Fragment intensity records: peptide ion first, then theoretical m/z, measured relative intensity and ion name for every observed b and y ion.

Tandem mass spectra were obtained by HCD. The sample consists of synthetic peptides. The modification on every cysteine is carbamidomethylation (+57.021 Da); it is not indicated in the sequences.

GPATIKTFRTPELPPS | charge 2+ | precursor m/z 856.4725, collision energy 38
155.081 23 b(2) / 203.103 91 y(2) /
226.119 18 b(3) / 300.155 100 y(3) /
327.166 16 b(4) / 706.898 5 b(13)++ /
972.562 4 b(9) / 1043.552 5 y(9) /
1073.610 4 b(10) / 1144.600 13 y(10) /
1272.695 17 y(11) / 1299.706 20 b(12) /
1385.779 20 y(12) / 1412.790 6 b(13)

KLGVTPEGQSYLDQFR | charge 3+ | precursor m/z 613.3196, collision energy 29
175.119 9 y(1) / 242.186 1 b(2) /
283.140 2 y(4)++ / 322.187 10 y(2) /
339.682 7 y(5)++ / 363.213 1 b(7)++ /
391.724 2 b(8)++ / 398.276 17 b(4) /
421.214 5 y(6)++ / 450.246 32 y(3) /
455.753 2 b(9)++ / 499.324 27 b(5) /
565.273 88 y(4) / 670.318 11 y(11)++ /
678.357 100 y(5) / 720.841 2 y(12)++ /
725.419 23 b(7) / 782.441 12 b(8) /
841.420 44 y(6) / 910.499 13 b(9) /
928.452 57 y(7) / 997.531 16 b(10) /
1113.532 7 y(9) / 1160.595 7 b(11)

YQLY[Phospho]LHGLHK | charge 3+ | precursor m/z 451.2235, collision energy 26
147.113 10 y(1) / 284.172 4 y(2) /
292.129 25 b(2) / 352.714 1 y(6)++ /
397.256 2 y(3) / 405.213 2 b(3) /
454.277 16 y(4) / 474.229 15 y(7)++ /
530.771 100 y(8)++ / 591.336 10 y(5) /
594.800 10 y(9)++ / 603.279 3 b(9)++ /
704.420 9 y(6) / 947.450 4 y(7)

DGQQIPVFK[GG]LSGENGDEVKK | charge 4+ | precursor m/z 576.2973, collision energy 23
173.056 5 b(2) / 301.114 8 b(3) /
395.209 2 y(7)++ / 429.173 14 b(4) /
473.248 7 y(12)+++ / 488.241 6 y(9)++ /
522.270 17 y(13)+++ / 531.757 21 y(10)++ /
542.257 19 b(5) / 555.293 8 y(14)+++ /
564.296 6 b(9)++ / 587.644 100 y(15)+++ /
588.299 70 y(11)++ / 625.339 22 y(16)+++ /
639.310 5 b(6) / 664.354 4 b(11)++ /
668.025 9 y(17)+++ / 709.368 14 y(12)++ /
710.711 7 y(18)+++ / 738.378 7 b(7) /
757.386 5 b(13)++ / 782.902 22 y(13)++ /
789.410 3 y(7) / 832.436 7 y(14)++ /
880.963 30 y(15)++

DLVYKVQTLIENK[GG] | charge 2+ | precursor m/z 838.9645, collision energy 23
229.118 26 b(2) / 261.156 56 y(1) /
328.187 37 b(3) / 375.199 76 y(2) /
491.250 17 b(4) / 504.241 100 y(3) /
530.805 2 b(9)++ / 593.843 2 y(9)++ /
617.325 65 y(4) / 619.345 8 b(5) /
651.869 2 b(11)++ / 675.375 36 y(10)++ /
718.413 30 b(6) / 724.909 32 y(11)++ /
730.409 21 y(5) / 781.451 14 y(12)++ /
831.457 47 y(6) / 846.472 49 b(7) /
947.520 18 b(8) / 959.516 19 y(7) /
1058.584 27 y(8) / 1060.604 46 b(9) /
1173.688 79 b(10) / 1186.679 17 y(9) /
1302.730 36 b(11) / 1349.742 19 y(10) /
1416.773 20 b(12) / 1448.811 2 y(11)